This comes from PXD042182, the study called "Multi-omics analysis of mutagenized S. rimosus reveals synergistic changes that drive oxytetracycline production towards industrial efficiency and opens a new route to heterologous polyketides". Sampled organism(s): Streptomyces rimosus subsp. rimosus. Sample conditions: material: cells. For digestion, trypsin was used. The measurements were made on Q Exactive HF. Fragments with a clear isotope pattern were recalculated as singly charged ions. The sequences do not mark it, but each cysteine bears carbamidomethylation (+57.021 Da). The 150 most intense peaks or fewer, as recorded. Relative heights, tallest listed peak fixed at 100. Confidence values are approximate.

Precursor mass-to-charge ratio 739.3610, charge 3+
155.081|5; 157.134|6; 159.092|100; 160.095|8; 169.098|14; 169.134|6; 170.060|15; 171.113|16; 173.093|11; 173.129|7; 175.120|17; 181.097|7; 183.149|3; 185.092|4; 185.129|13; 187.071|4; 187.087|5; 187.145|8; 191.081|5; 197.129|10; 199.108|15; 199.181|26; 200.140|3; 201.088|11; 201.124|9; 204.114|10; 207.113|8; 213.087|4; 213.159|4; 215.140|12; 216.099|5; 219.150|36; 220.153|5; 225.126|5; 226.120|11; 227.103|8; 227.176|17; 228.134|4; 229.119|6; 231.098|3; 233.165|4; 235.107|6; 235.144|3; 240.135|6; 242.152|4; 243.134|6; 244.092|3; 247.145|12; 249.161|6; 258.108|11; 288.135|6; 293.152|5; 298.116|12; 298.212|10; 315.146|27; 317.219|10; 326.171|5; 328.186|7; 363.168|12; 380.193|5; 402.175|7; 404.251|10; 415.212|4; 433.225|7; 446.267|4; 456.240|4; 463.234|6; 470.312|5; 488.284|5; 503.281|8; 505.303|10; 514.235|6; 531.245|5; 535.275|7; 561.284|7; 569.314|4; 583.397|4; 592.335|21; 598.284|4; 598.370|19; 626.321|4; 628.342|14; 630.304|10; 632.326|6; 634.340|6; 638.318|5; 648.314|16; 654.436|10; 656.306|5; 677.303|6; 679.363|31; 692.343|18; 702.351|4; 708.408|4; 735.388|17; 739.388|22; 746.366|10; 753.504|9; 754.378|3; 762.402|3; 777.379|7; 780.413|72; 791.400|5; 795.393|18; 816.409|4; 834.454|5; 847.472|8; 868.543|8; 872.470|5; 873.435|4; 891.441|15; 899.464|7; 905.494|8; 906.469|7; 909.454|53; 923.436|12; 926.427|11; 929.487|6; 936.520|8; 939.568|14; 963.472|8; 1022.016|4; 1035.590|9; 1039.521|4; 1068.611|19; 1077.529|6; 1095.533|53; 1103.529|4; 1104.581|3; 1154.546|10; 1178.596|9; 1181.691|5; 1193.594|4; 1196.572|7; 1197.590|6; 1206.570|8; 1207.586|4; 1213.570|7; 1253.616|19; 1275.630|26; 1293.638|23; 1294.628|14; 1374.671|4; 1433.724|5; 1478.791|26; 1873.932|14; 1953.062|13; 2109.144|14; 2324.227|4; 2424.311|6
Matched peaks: 159.09 = immonium W, 780.41 = y8, 909.45 = y9, 1095.53 = y10, 219.15 = a2, 679.36 = y7, 315.15 = int. WQ, 1275.63 = y12-H2O, 1293.64 = y12, 592.34 = y6, 795.39 = b6, 171.11 = int. GL, 648.31 = b5, 199.11 = int. PT, 891.44 = y9-H2O, 363.17 = int. QSF, 923.44 = b7, 247.15 = b2, 226.12 = int. QP, 404.25 = y4, 630.30 = b5-H2O, 505.30 = y5, 317.22 = y3, 207.11 = int. SF-CO, 160.10 = immonium W 13C, 777.38 = b6-H2O, 1196.57 = y11, 402.18 = int. WQS, 433.23 = b3, 561.28 = b4, 181.10 = int. PT-H2O, 288.14 = int. TW, 514.24 = int. PTWE, 235.11 = int. SF, 1077.53 = y10-H2O, 216.10 = int. QS, 638.32 = y12-H2O++, 220.15 = a2 13C, 213.09 = int. ET-H2O, 702.35 = y13-H2O++, 1103.53 = b9-H2O, 415.21 = b3-H2O, 762.40 = y8-H2O, 231.10 = int. ET
Rank 1: FVWQSFQPTWETSSTSGLK
Confidence: secure
Modifications: none
Molecular formula: C103H146N24O31
Theoretical neutral mass: 2215.0586 Da
Matched intensity: 46%
Bond coverage: 15 of 18
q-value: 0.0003
Species: Streptomyces rimosus